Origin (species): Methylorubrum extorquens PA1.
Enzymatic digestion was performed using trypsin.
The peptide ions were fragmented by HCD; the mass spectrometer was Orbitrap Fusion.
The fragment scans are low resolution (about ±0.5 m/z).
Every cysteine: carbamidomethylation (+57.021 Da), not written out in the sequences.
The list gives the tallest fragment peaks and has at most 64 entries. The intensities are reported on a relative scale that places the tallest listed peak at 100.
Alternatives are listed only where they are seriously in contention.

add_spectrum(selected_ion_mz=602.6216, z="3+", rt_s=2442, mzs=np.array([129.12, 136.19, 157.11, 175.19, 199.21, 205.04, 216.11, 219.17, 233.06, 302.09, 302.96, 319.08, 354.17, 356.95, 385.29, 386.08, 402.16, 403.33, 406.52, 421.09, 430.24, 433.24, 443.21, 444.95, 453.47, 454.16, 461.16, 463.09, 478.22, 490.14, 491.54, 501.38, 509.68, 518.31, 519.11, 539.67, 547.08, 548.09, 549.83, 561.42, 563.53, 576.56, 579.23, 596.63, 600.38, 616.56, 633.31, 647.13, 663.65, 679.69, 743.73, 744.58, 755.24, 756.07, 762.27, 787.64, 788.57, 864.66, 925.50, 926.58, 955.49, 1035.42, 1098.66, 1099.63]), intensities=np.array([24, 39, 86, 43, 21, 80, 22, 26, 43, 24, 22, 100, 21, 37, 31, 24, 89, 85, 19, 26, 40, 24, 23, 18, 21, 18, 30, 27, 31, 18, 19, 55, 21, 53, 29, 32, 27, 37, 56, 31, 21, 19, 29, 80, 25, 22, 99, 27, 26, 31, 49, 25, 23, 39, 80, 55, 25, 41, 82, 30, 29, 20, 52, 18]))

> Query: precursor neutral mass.
First m/z − 1.00728, then × 3: 1804.843 Da.

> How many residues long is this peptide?
The peptide has 16 residues.

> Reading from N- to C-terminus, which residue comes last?
Arginine (R).

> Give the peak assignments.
{"y1": 175.19, "y4": 490.14, "y7": 864.66, "y8++": 501.38, "y9": 1098.66, "y9++": 549.83, "y12++": 679.69, "y12+++": 453.47, "y13++": 743.73, "y14++": 787.64, "b2": 233.06, "y1-H2O": 157.11, "b3-H2O": 302.09, "a2": 205.04, "a6": 579.23, "y10++ or y5-H2O": 600.38, "y9 isotope": 1099.63}

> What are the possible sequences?
- TMSESATPHFVQVSER [very strong]

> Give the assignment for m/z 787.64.
That peak, m/z 787.64, is y14++: the last 14 residues (SESATPHFVQVSER), charge 2+.

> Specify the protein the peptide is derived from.
Phosphate transporter (BK022_21985, A0A1S1NWF5), residues 301 to 316; number of other genes with the same peptide: 1.

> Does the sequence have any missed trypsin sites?
Missed sites: 0.